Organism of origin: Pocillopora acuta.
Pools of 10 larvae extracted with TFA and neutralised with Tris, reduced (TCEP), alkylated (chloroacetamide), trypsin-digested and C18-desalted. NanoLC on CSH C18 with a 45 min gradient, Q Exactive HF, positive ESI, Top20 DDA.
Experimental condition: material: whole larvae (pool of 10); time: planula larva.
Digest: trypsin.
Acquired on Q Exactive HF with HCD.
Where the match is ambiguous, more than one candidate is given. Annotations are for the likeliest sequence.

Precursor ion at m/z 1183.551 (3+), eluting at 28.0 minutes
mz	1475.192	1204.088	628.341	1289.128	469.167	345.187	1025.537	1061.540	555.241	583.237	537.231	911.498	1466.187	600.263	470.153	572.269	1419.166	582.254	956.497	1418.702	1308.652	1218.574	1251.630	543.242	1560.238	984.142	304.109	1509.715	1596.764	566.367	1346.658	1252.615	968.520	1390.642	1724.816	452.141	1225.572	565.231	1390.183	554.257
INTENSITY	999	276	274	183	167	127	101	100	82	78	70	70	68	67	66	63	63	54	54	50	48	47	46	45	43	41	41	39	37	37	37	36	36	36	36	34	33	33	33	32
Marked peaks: y3 = 345.187; b5-H2O = 469.167; b5-NH3 = 470.153; internal-P(+15.99)GSDGL = 543.242; a6 = 572.269; b6-H2O = 582.254; b6-NH3 = 583.237; b6 = 600.263; y6 = 628.341; y9 = 911.498; y10 = 968.520; y11 = 1025.537; y24++ = 1061.540; y27++ = 1204.088; y13 = 1251.630; y29++ = 1289.128; y14 = 1308.652; y30++ = 1346.658; y31++ = 1390.183; y32++ = 1418.702; y33-H2O++ = 1466.187; y33++ = 1475.192; y17 = 1509.715; y35++ = 1560.238; y18 = 1596.764; y20 = 1724.816
Plausible peptides:
* EGENGLP(+15.99)GSDGLP(+15.99)GDRGAIGASGGSGPEGGP(+15.99)GLP(+15.99)GLP(+15.99)GR, 40%